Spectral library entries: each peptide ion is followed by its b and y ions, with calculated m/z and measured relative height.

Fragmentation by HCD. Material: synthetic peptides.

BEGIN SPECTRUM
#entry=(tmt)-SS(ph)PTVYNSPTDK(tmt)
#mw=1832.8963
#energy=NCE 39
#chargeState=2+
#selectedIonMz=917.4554
| m/z | intensidad | asignación |
| ---: | ---: | ---: |
| 317.202 | 29 | b(1) |
| 376.276 | 100 | y(1) |
| 484.201 | 10 | b(2) |
| 491.303 | 14 | y(2) |
| 592.350 | 4 | y(3) |
| 689.403 | 51 | y(4) |
| 776.435 | 22 | y(5) |
| 781.369 | 1 | b(5) |
| 890.478 | 12 | y(6) |
| 1053.541 | 14 | y(7) |
| 1152.610 | 4 | y(8) |
| 1253.657 | 1 | y(9) |
| 1350.710 | 7 | y(10) |
END SPECTRUM

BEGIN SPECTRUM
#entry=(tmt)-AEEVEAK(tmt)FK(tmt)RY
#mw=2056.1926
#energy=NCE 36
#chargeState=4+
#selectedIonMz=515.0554
| m/z | intensidad | asignación |
| ---: | ---: | ---: |
| 301.207 | 11 | b(1) |
| 424.273 | 56 | y(6)^3+ |
| 430.250 | 33 | b(2) |
| 500.310 | 44 | y(8)^3+ |
| 543.324 | 22 | y(9)^3+ |
| 559.292 | 100 | b(3) |
| 574.013 | 33 | b(9)^3+ |
| 586.338 | 22 | y(10)^3+ |
| 608.353 | 11 | b(7)^2+ |
| 658.361 | 33 | b(4) |
| 695.440 | 22 | y(3) |
| 700.427 | 11 | y(7)^2+ |
| 787.404 | 33 | b(5) |
| 879.004 | 11 | y(10)^2+ |
END SPECTRUM

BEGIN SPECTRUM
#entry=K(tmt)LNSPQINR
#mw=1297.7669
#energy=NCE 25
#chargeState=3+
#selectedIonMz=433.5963
| m/z | intensidad | asignación |
| ---: | ---: | ---: |
| 175.119 | 20 | y(1) |
| 236.178 | 4 | b(2)^2+ |
| 289.162 | 10 | y(2) |
| 293.200 | 6 | b(3)^2+ |
| 314.182 | 91 | y(5)^2+ |
| 336.716 | 12 | b(4)^2+ |
| 357.698 | 12 | y(6)^2+ |
| 402.246 | 23 | y(3) |
| 414.720 | 4 | y(7)^2+ |
| 471.349 | 71 | b(2) |
| 530.305 | 26 | y(4) |
| 585.392 | 39 | b(3) |
| 627.357 | 100 | y(5) |
| 672.424 | 29 | b(4) |
| 714.389 | 28 | y(6) |
| 828.432 | 9 | y(7) |
END SPECTRUM

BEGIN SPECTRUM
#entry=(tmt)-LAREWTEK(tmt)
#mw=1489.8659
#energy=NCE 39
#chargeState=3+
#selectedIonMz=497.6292
| m/z | intensidad | asignación |
| ---: | ---: | ---: |
| 285.700 | 37 | b(3)^2+ |
| 303.687 | 3 | y(3)^2+ |
| 343.254 | 30 | b(1) |
| 350.221 | 25 | b(4)^2+ |
| 376.276 | 97 | y(1) |
| 414.291 | 22 | b(2) |
| 443.261 | 9 | b(5)^2+ |
| 493.785 | 9 | b(6)^2+ |
| 505.318 | 97 | y(2) |
| 539.298 | 7 | y(6)^2+ |
| 558.306 | 24 | b(7)^2+ |
| 574.817 | 24 | y(7)^2+ |
| 606.366 | 100 | y(3) |
| 699.435 | 5 | b(4) |
| 792.445 | 25 | y(4) |
| 921.488 | 10 | y(5) |
| 1115.605 | 4 | b(7) |
END SPECTRUM

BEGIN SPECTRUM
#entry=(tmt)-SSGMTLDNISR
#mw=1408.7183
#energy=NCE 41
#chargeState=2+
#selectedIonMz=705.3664
| m/z | intensidad | asignación |
| ---: | ---: | ---: |
| 175.119 | 58 | y(1) |
| 262.151 | 15 | y(2) |
| 317.202 | 21 | b(1) |
| 375.235 | 8 | y(3) |
| 404.234 | 12 | b(2) |
| 461.256 | 26 | b(3) |
| 489.278 | 100 | y(4) |
| 592.296 | 40 | b(4) |
| 604.305 | 8 | y(5) |
| 693.344 | 43 | b(5) |
| 717.389 | 5 | y(6) |
| 806.428 | 8 | b(6) |
| 818.437 | 5 | y(7) |
| 921.455 | 41 | b(7) |
| 949.477 | 2 | y(8) |
| 1006.499 | 5 | y(9) |
| 1035.498 | 19 | b(8) |
| 1093.531 | 7 | y(10) |
| 1148.582 | 1 | b(9) |
END SPECTRUM

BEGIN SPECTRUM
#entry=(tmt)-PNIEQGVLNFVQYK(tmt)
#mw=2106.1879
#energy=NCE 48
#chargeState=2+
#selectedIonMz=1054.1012
| m/z | intensidad | asignación |
| ---: | ---: | ---: |
| 376.276 | 43 | y(1) |
| 441.266 | 100 | b(2) |
| 539.339 | 25 | y(2) |
| 554.350 | 35 | b(3) |
| 667.398 | 10 | y(3) |
| 683.393 | 41 | b(4) |
| 766.466 | 4 | y(4) |
| 811.451 | 21 | b(5) |
| 868.473 | 35 | b(6) |
| 913.534 | 1 | y(5) |
| 967.541 | 14 | b(7) |
| 1080.625 | 2 | b(8) |
| 1194.668 | 4 | b(9) |
END SPECTRUM

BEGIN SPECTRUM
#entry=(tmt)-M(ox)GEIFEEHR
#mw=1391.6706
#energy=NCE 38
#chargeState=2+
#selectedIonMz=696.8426
| m/z | intensidad | asignación |
| ---: | ---: | ---: |
| 175.119 | 86 | y(1) |
| 312.178 | 100 | y(2) |
| 377.206 | 4 | b(1) |
| 441.220 | 21 | y(3) |
| 563.270 | 5 | b(3) |
| 570.263 | 4 | y(4) |
| 676.354 | 4 | b(4) |
| 717.331 | 7 | y(5) |
| 823.422 | 1 | b(5) |
| 830.416 | 12 | y(6) |
| 952.465 | 2 | b(6) |
| 959.458 | 4 | y(7) |
| 1016.480 | 25 | y(8) |
| 1081.507 | 2 | b(7) |
END SPECTRUM

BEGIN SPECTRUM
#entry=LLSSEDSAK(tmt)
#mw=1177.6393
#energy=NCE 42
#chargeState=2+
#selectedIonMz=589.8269
| m/z | intensidad | asignación |
| ---: | ---: | ---: |
| 227.175 | 33 | b(2) |
| 314.207 | 6 | b(3) |
| 376.276 | 100 | y(1) |
| 447.313 | 40 | y(2) |
| 534.345 | 67 | y(3) |
| 649.372 | 45 | y(4) |
| 778.414 | 14 | y(5) |
| 865.446 | 13 | y(6) |
| 952.478 | 25 | y(7) |
| 1065.562 | 1 | y(8) |
END SPECTRUM

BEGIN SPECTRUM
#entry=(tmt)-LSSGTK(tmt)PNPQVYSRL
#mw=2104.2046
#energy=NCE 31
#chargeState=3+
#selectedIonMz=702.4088
| m/z | intensidad | asignación |
| ---: | ---: | ---: |
| 132.102 | 2 | y(1) |
| 288.203 | 2 | y(2) |
| 343.254 | 20 | b(1) |
| 375.235 | 3 | y(3) |
| 430.286 | 7 | b(2) |
| 431.743 | 5 | y(7)^2+ |
| 516.826 | 100 | b(6)^2+ |
| 517.318 | 37 | b(3) |
| 537.291 | 2 | y(9)^2+ |
| 538.298 | 8 | y(4) |
| 565.353 | 4 | b(7)^2+ |
| 574.340 | 3 | b(4) |
| 622.374 | 73 | b(8)^2+ |
| 637.367 | 9 | y(5) |
| 670.901 | 3 | b(9)^2+ |
| 675.387 | 6 | b(5) |
| 715.919 | 9 | y(10)^2+ |
| 734.930 | 35 | b(10)^2+ |
| 765.425 | 3 | y(6) |
| 766.443 | 3 | y(11)^2+ |
| 784.464 | 24 | b(11)^2+ |
| 794.954 | 7 | y(12)^2+ |
| 838.470 | 7 | y(13)^2+ |
| 862.478 | 22 | y(7) |
| 865.996 | 8 | b(12)^2+ |
| 881.986 | 28 | y(14)^2+ |
| 909.512 | 5 | b(13)^2+ |
| 1032.645 | 3 | b(6) |
| 1073.574 | 23 | y(9) |
END SPECTRUM

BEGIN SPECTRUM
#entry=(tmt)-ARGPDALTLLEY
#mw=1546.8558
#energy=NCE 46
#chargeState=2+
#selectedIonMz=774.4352
| m/z | intensidad | asignación |
| ---: | ---: | ---: |
| 182.081 | 35 | y(1) |
| 301.207 | 13 | b(1) |
| 399.227 | 61 | b(6)^2+ |
| 455.769 | 52 | b(7)^2+ |
| 457.308 | 22 | b(2) |
| 506.293 | 41 | b(8)^2+ |
| 514.330 | 7 | b(3) |
| 562.835 | 7 | b(9)^2+ |
| 611.383 | 7 | b(4) |
| 726.410 | 100 | b(5) |
| 797.447 | 24 | b(6) |
| 910.531 | 15 | b(7) |
| 1011.578 | 13 | b(8) |
| 1124.662 | 4 | b(9) |
END SPECTRUM

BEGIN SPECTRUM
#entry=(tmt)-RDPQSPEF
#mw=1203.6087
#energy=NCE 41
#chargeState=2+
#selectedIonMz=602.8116
| m/z | intensidad | asignación |
| ---: | ---: | ---: |
| 166.086 | 19 | y(1) |
| 295.129 | 12 | y(2) |
| 363.708 | 35 | b(4)^2+ |
| 386.271 | 37 | b(1) |
| 392.182 | 54 | y(3) |
| 407.224 | 31 | b(5)^2+ |
| 455.751 | 13 | b(6)^2+ |
| 479.214 | 16 | y(4) |
| 501.298 | 100 | b(2) |
| 520.272 | 30 | b(7)^2+ |
| 598.351 | 35 | b(3) |
| 704.325 | 9 | y(6) |
| 726.410 | 30 | b(4) |
| 813.442 | 17 | b(5) |
| 1039.537 | 7 | b(7) |
END SPECTRUM